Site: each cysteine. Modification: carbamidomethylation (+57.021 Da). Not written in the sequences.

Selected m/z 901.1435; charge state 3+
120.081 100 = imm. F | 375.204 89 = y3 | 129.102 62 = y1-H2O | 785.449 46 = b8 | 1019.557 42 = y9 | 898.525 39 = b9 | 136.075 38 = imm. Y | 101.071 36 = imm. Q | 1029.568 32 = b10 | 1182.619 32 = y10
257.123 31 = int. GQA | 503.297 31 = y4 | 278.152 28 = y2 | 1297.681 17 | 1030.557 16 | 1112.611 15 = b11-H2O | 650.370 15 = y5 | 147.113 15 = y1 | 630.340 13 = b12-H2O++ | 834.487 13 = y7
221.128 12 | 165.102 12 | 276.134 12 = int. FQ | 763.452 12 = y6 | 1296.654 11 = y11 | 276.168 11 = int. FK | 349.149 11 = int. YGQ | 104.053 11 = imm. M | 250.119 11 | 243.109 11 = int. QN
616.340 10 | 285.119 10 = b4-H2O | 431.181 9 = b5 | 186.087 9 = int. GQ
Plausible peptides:
* SGGTQLKLIMTFQNYGQALFKPMK [99%]
Elemental formula: C123H197N31O33S2
Monoisotopic mass: 2700.4131 Da
Precursor mass error: -1.7 ppm
Share of listed intensity explained: 91%
Backbone bonds with an ion: 14 of 23
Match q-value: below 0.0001
From protein: Extracellular serine/threonine protein kinase FAM20C (FAM20C, Q8IXL6)
Taxon: Homo sapiens
Order not fixed by the main ion series: S1-Q5, L6-L8, T11-Q13, G16-Q17

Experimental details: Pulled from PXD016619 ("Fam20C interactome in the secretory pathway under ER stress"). Organism of origin: Homo sapiens. Experimental condition: strain: HepG2; material: cells; genotype: FLAG-tagged Fam20C overexpression; extract: anti-FLAG immunoprecipitation, in-gel digest. The protease used was trypsin. Instrument used: Q Exactive. Fragmentation used: HCD.